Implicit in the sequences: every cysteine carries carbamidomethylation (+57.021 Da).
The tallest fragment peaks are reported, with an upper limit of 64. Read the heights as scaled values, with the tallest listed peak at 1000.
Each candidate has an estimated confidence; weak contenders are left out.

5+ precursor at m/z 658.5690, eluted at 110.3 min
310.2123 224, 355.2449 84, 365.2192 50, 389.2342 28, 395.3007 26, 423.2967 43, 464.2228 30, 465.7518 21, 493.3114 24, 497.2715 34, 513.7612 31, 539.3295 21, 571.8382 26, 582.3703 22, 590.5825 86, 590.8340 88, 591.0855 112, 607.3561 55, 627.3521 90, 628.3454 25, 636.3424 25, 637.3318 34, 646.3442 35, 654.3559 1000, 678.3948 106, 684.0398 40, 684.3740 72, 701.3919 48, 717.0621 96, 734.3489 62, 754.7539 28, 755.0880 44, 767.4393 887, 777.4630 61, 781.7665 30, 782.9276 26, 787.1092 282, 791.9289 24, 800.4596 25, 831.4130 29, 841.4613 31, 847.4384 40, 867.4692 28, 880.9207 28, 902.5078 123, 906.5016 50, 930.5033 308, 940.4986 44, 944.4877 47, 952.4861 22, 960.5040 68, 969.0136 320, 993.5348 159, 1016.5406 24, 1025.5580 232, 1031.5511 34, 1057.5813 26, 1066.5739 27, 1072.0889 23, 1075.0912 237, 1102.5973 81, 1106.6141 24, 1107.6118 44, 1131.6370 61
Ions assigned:
* 365.2192 = y3 +FAK
* 493.3114 = y4 +K
* 607.3561 = y5 +N
* 678.3948 = y6 +A
* 777.4630 = y7 +V
* 389.2342 = y7++
* 906.5016 = y8 +E
* 993.5348 = y9 +S
* 497.2715 = y9++
* 1106.6141 = y10 +L
* 940.4986 = y16++
* 969.0136 = y17++ +G
* 646.3442 = y17+++
* 1025.5580 = y18++ +L
* 684.0398 = y18+++
* 1075.0912 = y19++ +V
* 717.0621 = y19+++
* 1131.6370 = y20++ +L
* 754.7539 = y20+++
* 787.1092 = y21+++ +P
* 841.4613 = y22+++ +Y
* 355.2449 = b3 +RVV
* 539.3295 = b5 +PS
* 654.3559 = b6 +D
* 767.4393 = b7 +L
* 930.5033 = b8 +Y
* 465.7518 = b8++
* 960.5040 = y17-NH3++
* 1066.5739 = y19-NH3++
* 636.3424 = b6-H2O
* 637.3318 = b6-NH3
* 902.5078 = a8
* 310.2123 = PLV internal
* 423.2967 = PLVL internal
* 684.3740 = y18+++ M+1
* 755.0880 = y20+++ M+1
Putative peptide: RVVPSDLYPLVLGFLRDNQLSEVANKFAK
ID confidence: 0.99
Modified residues: none | Elemental formula: C151H242N40O42 | Calculated mass: 3287.8030 Da | Error: +1.7 ppm | Bonds covered: 18 of 28 | Source protein: Nucleolar and coiled-body phosphoprotein 1 (NOLC1, Q14978) | Residues: 8-36 | Taxon: Homo sapiens | Precursor neutral mass: 3287.809 Da | Residues the ladder does not order: R1-V3, P4-S5, F14-Q19, F27-K29

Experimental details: Taxon: Homo sapiens. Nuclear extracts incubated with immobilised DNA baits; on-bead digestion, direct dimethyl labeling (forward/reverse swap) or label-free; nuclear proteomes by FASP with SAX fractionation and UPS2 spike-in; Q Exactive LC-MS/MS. Sample conditions: method: label-free. Enzyme: trypsin. Fragmentation by HCD.